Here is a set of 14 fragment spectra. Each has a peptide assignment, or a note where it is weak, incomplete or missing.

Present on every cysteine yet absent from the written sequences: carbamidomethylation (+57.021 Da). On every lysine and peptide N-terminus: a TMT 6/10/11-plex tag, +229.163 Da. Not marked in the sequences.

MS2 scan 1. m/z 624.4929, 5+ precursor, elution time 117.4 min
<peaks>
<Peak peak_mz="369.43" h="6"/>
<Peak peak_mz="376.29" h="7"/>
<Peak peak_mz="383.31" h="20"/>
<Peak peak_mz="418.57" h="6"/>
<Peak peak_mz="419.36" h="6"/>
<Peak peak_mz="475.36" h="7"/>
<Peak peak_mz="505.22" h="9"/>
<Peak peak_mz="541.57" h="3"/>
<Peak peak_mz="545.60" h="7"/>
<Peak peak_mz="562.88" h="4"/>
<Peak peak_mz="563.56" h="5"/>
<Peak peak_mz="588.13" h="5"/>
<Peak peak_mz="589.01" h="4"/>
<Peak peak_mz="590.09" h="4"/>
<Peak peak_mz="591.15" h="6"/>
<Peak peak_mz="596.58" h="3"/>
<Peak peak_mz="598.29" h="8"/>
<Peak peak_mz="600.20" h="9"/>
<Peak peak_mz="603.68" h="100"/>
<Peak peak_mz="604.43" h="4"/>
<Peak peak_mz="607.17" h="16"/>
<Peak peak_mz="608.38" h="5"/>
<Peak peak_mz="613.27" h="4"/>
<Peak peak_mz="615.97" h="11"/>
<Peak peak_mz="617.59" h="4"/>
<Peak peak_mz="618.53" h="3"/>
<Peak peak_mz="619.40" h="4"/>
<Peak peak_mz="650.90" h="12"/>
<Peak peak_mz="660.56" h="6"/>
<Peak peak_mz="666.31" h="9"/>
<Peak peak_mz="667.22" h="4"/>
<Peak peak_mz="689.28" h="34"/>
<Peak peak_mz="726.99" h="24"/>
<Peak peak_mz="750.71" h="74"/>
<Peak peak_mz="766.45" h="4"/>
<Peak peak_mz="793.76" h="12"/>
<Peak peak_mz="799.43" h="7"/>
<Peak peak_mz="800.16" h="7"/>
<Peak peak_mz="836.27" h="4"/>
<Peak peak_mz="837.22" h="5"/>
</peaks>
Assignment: none found

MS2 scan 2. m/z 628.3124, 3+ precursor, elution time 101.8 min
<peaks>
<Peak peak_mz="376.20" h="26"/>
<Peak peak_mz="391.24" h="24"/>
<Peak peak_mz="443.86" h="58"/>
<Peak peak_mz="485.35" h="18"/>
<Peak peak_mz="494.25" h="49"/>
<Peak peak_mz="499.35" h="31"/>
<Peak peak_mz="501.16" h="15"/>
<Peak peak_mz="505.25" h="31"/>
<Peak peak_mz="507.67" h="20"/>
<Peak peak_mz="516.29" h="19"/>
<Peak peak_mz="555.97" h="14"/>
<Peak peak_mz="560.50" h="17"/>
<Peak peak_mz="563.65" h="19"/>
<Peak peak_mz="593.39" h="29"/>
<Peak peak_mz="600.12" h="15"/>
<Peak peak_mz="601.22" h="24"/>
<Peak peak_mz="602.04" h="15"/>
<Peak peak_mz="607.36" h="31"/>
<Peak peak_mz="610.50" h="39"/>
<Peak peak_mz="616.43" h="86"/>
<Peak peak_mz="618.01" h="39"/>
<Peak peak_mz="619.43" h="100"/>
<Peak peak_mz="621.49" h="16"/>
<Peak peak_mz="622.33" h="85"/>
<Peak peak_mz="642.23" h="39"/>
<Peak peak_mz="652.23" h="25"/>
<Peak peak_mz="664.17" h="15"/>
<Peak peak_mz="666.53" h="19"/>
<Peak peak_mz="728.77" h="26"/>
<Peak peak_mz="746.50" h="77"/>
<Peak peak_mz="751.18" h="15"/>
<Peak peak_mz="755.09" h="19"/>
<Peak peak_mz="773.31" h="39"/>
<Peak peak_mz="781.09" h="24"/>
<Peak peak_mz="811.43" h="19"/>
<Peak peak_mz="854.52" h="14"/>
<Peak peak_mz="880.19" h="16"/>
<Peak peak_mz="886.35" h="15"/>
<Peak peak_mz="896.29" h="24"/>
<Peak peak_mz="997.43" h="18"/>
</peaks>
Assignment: no peptide assigned

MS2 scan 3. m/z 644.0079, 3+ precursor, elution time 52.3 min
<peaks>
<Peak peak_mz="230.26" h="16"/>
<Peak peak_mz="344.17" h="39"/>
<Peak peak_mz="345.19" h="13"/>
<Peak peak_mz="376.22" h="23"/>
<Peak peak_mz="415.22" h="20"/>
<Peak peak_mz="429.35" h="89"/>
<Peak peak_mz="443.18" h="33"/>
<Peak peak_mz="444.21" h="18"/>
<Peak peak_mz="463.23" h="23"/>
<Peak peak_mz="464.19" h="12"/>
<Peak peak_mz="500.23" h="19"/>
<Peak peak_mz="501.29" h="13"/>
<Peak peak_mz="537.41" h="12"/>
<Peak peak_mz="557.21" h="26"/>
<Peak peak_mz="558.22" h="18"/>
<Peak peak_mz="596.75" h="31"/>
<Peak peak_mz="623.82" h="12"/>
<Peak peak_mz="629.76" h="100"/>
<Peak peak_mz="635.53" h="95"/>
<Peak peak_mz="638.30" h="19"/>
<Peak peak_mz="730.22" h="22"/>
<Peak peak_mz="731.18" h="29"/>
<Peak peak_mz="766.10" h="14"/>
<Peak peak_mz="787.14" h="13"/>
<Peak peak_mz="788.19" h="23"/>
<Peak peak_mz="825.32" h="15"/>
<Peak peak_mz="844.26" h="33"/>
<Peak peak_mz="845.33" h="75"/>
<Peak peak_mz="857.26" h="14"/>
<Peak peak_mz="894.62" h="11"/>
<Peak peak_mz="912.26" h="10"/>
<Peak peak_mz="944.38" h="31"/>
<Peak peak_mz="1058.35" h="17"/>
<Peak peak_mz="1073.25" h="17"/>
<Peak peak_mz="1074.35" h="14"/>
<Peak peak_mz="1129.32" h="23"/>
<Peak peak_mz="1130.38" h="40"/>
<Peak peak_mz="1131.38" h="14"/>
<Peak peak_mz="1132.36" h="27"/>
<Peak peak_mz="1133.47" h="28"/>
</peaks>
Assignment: none found

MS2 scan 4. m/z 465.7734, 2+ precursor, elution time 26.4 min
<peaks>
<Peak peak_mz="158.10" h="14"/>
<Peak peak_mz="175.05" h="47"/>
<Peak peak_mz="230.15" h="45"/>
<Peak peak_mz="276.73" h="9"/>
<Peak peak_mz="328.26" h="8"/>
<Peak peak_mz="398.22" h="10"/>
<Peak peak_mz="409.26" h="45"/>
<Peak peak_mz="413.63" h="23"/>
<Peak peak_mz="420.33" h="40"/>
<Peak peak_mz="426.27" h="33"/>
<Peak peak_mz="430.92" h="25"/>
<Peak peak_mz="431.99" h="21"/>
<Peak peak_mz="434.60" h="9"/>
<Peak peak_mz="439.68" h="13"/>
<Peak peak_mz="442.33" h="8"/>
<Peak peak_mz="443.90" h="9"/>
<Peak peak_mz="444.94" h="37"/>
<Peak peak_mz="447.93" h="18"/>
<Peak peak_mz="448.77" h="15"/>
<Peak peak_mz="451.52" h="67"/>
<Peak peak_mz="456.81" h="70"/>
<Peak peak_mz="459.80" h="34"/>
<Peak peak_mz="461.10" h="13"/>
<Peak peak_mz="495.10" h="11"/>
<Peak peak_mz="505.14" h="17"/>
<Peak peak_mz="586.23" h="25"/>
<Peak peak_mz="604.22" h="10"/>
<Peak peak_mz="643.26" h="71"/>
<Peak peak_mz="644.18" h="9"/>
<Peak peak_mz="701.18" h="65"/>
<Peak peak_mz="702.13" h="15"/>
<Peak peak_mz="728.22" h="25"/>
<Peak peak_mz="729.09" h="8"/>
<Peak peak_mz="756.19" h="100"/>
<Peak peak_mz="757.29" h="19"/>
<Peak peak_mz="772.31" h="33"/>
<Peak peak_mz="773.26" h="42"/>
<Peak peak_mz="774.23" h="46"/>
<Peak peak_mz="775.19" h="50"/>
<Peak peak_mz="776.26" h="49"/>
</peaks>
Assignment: none found

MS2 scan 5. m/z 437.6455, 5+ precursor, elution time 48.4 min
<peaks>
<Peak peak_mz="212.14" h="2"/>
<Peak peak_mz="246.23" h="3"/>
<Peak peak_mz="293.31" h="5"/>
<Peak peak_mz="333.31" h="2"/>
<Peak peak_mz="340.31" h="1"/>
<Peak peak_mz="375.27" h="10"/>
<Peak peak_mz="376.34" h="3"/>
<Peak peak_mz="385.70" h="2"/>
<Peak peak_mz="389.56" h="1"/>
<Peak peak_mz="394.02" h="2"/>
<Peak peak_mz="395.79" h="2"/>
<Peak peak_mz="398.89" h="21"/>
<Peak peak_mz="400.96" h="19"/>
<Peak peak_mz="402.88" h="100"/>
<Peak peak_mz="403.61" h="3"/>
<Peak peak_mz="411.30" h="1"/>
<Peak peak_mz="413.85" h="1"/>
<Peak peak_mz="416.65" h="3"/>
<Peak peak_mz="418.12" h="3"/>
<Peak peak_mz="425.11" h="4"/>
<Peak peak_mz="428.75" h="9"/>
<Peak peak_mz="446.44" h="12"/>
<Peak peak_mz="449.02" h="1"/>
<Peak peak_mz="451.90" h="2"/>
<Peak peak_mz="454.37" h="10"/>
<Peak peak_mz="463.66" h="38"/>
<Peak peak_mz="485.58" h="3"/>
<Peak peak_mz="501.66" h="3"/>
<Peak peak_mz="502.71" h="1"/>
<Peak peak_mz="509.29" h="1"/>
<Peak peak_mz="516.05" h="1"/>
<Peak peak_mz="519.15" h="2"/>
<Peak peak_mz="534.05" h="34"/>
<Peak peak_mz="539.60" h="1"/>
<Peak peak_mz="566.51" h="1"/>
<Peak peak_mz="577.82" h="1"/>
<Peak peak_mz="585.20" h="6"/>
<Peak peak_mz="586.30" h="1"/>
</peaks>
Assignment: AHLQGPLAHPHPNPIEAR
Confidence: moderate
Matched peaks:
y2	246.23
y5^2+	293.31
y3	375.27
y3 iso1	376.34
y7^2+	398.89
b11^3+	463.66
b13^3+	534.05
y5	585.20
y5 iso1	586.30

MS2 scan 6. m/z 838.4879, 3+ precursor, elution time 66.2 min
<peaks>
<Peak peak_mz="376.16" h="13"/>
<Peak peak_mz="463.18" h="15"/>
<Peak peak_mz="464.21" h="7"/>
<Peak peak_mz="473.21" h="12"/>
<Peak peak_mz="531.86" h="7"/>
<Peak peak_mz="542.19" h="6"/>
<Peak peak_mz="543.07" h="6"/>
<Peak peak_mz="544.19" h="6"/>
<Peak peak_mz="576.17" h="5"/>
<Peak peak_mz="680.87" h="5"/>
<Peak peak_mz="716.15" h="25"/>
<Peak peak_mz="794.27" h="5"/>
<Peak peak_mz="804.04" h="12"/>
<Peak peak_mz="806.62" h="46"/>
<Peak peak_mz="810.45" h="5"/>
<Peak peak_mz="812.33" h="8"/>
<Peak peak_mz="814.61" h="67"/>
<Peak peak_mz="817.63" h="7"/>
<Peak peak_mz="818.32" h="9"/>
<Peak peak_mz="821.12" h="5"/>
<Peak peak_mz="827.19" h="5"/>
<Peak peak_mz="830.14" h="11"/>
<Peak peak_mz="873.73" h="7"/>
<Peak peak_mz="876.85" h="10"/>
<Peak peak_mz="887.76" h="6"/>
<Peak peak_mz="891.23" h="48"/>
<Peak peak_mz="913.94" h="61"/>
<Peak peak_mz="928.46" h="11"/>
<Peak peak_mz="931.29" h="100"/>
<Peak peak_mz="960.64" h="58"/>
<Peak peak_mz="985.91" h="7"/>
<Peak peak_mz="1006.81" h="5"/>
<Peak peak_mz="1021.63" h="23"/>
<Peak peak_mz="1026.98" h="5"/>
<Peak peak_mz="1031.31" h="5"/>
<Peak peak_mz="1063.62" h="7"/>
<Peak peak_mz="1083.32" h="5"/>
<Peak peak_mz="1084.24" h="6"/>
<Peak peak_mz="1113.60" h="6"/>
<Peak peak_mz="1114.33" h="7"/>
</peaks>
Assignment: VGSHPELLPSIAPSQNLAPK
Confidence: very weak
Matched peaks:
y1	376.16
y2 or b3	473.21
b8^2+	531.86
y8^2+	542.19
b12^2+	716.15
b6-H2O	818.32
b7-H2O	931.29

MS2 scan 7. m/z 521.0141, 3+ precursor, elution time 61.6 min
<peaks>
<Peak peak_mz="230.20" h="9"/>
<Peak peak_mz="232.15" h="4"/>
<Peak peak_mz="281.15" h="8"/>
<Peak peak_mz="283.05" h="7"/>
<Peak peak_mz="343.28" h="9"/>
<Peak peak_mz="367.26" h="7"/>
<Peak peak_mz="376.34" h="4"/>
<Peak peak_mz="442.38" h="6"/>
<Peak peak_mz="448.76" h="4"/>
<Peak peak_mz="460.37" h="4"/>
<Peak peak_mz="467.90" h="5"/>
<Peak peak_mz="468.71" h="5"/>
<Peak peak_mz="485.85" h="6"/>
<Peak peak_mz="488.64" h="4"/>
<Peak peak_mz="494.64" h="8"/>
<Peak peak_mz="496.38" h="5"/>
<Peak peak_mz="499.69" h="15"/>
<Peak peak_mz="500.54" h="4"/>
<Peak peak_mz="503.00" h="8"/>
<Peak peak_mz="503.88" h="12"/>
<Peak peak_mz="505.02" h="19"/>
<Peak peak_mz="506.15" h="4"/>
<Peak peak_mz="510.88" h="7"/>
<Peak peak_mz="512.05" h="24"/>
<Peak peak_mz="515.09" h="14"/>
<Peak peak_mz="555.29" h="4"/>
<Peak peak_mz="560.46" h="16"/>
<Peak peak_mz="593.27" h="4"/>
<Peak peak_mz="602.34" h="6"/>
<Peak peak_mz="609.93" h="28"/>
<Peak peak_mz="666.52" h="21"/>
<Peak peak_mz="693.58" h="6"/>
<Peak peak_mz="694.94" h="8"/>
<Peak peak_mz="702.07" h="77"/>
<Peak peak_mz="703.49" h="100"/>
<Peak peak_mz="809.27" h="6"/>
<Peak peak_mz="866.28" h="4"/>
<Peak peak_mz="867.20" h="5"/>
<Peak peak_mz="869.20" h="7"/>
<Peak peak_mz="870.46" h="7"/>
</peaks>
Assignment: LVLSGEKK
Confidence: strong
Mass error: -0.9 ppm
Intensity explained: 20%
Protein's organism: Mus musculus
Order not shown by the fragments: G5-K7
Matched peaks:
b1	343.28
y1	376.34
b2	442.38
y4^2+	460.37
y5^2+	503.88
p-H2O^3+	515.09
b3	555.29
y6^2+	560.46
y7^2+	609.93

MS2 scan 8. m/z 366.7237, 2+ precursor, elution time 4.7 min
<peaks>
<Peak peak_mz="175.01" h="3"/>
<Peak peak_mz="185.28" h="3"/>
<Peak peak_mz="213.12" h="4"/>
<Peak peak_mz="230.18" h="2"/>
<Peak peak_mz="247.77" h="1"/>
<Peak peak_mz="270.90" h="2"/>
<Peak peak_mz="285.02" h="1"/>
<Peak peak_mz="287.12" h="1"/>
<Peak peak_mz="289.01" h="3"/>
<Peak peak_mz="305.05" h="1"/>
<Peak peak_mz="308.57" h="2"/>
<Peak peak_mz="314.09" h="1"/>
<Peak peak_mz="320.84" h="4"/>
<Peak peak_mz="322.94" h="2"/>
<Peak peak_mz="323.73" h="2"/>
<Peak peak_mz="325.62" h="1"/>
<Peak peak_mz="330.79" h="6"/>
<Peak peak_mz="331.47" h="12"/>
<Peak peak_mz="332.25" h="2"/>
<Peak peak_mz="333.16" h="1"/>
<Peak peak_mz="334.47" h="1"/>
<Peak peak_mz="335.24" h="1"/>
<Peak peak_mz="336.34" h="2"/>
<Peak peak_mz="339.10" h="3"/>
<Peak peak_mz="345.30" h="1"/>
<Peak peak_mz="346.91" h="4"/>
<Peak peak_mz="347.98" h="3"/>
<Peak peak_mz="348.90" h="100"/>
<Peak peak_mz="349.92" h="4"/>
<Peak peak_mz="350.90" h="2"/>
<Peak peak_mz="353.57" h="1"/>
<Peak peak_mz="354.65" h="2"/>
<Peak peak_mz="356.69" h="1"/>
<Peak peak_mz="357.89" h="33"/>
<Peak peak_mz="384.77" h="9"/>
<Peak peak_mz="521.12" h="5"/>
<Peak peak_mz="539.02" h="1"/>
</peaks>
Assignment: no reliable match

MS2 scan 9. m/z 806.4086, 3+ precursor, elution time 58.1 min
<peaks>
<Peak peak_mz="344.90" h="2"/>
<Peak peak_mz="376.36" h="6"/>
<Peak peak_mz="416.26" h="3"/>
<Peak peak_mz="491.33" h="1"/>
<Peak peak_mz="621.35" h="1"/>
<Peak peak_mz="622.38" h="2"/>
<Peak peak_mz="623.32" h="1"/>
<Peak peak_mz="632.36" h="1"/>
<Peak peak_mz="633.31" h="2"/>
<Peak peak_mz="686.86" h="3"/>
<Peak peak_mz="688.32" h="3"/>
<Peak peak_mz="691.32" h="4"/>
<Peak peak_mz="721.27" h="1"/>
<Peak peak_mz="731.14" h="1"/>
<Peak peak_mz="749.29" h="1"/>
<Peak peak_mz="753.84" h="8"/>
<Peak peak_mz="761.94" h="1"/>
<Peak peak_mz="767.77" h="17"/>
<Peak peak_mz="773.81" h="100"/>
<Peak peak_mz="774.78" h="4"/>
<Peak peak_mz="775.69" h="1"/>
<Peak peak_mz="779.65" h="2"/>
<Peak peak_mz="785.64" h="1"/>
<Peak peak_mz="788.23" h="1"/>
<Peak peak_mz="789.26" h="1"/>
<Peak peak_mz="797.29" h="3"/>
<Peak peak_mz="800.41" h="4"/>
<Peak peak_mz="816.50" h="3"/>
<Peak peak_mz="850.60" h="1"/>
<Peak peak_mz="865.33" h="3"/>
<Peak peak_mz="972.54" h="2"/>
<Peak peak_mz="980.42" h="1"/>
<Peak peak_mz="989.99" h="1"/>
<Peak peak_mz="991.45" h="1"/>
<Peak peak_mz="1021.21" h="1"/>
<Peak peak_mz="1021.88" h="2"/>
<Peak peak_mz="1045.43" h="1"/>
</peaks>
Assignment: TKPPPTYES(+79.97)EEEDK
Confidence: strong
Mass error: +0.8 ppm
Intensity explained: 71%
Protein's organism: Mus musculus
Order not shown by the fragments: T1-K2, P3-Y7, S9-D13
Matched peaks:
b2^2+	344.90
y1	376.36
b7^2+	622.38
b8^2+	686.86
b3-H2O or y11-H3PO4^2+	767.77
p-H3PO4^3+	773.81
y12-H3PO4^2+	816.50
y12^2+	865.33
b13-H3PO4^2+	972.54

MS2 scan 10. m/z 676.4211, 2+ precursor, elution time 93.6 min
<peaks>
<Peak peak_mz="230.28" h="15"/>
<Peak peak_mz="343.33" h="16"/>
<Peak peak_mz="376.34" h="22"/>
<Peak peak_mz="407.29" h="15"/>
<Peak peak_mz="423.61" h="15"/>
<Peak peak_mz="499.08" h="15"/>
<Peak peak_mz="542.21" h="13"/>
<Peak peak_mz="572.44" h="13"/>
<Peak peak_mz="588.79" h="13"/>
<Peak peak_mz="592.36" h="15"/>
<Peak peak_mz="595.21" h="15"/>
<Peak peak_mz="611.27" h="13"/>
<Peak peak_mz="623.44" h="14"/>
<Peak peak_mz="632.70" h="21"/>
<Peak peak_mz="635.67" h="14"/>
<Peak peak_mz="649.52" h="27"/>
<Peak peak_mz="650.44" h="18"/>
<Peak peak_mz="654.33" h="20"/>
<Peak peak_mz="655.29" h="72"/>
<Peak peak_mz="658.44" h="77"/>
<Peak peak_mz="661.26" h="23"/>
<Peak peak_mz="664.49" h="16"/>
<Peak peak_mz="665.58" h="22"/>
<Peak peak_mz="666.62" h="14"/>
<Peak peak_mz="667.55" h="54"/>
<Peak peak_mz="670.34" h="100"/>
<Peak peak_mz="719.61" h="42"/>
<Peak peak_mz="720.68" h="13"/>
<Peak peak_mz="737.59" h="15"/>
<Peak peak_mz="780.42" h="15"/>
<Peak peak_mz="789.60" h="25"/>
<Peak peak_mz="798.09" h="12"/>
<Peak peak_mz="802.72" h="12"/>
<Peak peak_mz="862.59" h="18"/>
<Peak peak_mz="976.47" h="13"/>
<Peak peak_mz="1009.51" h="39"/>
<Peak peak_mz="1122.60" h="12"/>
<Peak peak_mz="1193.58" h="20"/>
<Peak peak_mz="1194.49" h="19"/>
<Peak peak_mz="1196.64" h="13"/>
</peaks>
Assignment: none found

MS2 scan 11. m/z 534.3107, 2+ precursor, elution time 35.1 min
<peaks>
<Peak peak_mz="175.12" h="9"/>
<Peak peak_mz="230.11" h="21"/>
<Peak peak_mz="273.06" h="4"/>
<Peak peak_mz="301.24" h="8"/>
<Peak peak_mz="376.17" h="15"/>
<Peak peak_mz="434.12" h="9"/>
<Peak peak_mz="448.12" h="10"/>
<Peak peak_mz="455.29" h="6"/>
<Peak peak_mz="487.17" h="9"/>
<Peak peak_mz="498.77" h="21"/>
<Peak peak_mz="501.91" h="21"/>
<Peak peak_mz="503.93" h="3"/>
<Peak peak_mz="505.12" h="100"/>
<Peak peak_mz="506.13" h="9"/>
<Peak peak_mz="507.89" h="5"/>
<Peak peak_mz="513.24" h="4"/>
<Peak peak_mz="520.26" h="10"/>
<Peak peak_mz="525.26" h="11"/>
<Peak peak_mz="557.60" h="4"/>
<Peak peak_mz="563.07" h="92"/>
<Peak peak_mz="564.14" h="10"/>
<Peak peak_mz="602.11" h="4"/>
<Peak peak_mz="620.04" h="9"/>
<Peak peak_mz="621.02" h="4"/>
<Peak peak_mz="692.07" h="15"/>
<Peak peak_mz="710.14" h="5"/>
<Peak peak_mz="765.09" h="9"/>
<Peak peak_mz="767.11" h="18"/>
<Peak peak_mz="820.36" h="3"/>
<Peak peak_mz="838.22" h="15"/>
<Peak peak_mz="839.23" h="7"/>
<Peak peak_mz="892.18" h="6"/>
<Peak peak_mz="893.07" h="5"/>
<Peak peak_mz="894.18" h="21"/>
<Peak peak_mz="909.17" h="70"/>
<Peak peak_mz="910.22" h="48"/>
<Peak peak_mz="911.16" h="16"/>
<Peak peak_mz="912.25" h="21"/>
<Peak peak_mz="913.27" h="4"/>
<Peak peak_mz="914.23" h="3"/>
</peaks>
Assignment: unknown

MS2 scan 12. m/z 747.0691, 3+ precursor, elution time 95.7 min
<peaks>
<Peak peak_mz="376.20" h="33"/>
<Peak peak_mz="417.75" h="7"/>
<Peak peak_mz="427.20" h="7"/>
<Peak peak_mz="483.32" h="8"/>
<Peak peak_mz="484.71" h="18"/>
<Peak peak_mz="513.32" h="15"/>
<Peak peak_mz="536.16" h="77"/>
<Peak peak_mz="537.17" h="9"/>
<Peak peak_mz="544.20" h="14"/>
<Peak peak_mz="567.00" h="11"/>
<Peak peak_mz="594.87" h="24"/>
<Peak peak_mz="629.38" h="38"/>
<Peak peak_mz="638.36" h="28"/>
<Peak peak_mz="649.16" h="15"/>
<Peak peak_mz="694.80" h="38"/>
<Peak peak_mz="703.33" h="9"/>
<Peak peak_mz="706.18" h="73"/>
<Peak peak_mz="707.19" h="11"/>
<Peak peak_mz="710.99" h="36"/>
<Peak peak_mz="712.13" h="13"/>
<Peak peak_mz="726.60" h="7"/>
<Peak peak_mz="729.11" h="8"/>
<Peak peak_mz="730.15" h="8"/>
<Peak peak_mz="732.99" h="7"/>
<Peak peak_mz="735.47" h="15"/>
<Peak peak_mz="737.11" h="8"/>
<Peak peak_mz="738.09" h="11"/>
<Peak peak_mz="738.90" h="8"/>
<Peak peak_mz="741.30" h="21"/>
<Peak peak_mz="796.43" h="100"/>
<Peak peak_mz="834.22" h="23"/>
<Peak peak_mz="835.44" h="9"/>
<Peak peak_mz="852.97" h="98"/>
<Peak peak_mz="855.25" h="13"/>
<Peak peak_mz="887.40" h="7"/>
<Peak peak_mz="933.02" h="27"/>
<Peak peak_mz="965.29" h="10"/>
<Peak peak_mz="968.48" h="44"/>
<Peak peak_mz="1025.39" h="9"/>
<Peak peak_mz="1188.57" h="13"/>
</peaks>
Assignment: EEDKDLEAAMLCK
Confidence: very weak
Alternative assignments: TTSGTASAGPTSRSSGDIK [very weak]
Matched peaks (first sequence):
y1	376.20
y2	536.16
y2 iso1	537.17
b6^2+	594.87
y3	649.16
b8^2+	694.80
p-H2O^3+	741.30
b6	1188.57

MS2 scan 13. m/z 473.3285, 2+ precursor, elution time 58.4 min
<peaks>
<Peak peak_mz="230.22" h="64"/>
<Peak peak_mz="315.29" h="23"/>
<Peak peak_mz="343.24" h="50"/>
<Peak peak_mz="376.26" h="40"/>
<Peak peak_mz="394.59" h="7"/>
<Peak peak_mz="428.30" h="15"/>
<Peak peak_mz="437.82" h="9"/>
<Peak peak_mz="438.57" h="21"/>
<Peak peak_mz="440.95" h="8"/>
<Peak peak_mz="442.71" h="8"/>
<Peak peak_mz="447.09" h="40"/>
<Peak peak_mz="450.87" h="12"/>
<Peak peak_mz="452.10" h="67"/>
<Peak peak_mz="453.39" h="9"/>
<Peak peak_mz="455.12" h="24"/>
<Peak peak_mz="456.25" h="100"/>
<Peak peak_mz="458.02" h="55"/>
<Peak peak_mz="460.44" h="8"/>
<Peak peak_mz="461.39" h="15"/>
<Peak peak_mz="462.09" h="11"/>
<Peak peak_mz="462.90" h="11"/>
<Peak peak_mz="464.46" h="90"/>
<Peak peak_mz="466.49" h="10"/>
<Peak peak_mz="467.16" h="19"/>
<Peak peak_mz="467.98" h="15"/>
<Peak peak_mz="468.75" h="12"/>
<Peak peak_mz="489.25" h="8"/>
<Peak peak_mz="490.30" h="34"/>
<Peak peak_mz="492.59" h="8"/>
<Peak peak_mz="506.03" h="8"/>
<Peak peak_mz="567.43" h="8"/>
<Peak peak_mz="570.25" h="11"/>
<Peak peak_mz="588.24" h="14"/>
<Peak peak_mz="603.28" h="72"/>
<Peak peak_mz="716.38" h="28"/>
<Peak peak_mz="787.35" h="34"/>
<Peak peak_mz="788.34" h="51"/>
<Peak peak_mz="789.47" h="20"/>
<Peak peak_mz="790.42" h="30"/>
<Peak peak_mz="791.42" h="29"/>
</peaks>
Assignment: unidentified

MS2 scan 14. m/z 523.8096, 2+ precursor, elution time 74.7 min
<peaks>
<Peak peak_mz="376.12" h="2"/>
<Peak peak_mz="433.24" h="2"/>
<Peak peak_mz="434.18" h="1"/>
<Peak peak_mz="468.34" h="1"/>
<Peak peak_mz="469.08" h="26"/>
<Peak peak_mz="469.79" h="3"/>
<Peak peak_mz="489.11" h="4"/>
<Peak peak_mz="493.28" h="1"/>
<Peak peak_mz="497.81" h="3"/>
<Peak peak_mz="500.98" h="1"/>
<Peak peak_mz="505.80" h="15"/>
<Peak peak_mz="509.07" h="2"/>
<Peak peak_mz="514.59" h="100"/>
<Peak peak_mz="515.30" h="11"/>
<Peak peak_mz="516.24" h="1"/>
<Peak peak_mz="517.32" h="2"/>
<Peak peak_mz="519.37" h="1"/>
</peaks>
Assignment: not identified

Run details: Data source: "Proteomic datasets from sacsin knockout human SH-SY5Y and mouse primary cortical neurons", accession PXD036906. The biological source of the sample is Mus musculus. The protein sample was treated with trypsin for digestion. Fragmented using CID. Low-resolution MS/MS; allow 0.5 m/z on fragment masses.